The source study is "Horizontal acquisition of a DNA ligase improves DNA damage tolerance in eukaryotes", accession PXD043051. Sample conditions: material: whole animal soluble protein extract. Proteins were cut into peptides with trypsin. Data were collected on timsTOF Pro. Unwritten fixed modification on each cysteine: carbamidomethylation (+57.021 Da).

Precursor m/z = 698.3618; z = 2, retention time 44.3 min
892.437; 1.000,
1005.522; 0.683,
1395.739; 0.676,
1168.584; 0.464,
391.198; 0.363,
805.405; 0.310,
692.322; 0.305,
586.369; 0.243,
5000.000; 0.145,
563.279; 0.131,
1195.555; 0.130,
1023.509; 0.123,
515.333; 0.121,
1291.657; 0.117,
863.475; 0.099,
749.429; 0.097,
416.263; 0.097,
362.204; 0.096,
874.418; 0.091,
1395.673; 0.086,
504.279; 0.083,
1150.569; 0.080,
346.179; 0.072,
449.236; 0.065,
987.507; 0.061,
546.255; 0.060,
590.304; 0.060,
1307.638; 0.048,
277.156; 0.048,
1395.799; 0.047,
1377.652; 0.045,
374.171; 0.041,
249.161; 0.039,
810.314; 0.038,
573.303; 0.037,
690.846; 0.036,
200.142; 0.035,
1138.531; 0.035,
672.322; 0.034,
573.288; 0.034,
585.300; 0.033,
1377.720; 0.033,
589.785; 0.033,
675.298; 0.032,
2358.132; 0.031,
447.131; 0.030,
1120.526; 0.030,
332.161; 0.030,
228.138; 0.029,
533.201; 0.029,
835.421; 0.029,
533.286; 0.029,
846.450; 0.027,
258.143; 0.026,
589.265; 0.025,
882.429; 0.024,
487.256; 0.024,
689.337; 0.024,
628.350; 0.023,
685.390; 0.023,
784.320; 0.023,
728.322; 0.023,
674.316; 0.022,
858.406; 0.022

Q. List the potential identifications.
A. NLYLSLENSSQK
Reliability: almost certain, 99%
Other candidates: none found

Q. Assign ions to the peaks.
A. a_2 = 200.14; internal-LY-CO = 249.16; y_2-NH3 = 258.14; internal-LY = 277.16; y_3 = 362.20; b_3-NH3 = 374.17; b_3 = 391.20; y_4 = 449.24; b_4-NH3 = 487.26; b_4 = 504.28; y_5-NH3 = 546.26; y_5 = 563.28; b_5-H2O = 573.30; y_6-H2O = 674.32; y_6-NH3 = 675.30; y_6 = 692.32; y_7 = 805.41; y_8 = 892.44; y_9-H2O = 987.51; y_9 = 1005.52; y_10-H2O = 1150.57; y_10 = 1168.58
Probable second peptide in the scan: SLGDCNYAVQLR (2+, m/z 698.34): y_3 = 416.26; y_4 = 515.33; b_5 = 533.20; y_5 = 586.37; y_6 = 749.43; b_7 = 810.31; y_7 = 863.48; y_8 = 1023.51; y_9 = 1138.53; y_10 = 1195.56